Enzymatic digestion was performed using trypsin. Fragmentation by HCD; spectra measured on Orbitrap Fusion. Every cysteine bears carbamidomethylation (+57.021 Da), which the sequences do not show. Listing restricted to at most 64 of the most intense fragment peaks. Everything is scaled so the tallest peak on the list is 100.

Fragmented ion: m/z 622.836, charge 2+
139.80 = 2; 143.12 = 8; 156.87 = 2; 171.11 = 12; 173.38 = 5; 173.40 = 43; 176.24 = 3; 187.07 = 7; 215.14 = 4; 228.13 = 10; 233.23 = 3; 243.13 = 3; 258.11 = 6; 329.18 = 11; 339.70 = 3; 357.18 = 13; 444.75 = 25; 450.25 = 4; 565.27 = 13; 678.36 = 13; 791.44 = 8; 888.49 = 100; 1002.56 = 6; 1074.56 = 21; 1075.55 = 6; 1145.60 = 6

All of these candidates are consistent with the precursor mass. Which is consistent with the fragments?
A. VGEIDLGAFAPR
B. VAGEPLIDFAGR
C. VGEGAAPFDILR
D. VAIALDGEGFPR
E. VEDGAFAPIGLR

Chosen: B (VAGEPLIDFAGR). How many b and y ions does each candidate match? 1 for A, 11 for B, 1 for C, 3 for D and 1 for E.

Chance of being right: 0.99
Peaks accounted for:
- 888.49: y8
- 444.75: y8 2+
- 1074.56: y10
- 565.27: y5
- 678.36: y6
- 357.18: b4
- 171.11: b2
- 329.18: a4
- 228.13: b3
- 143.12: a2
- 791.44: y7
- 187.07: int GE
- 1145.60: y11
- 258.11: int AGE
- 450.25: y4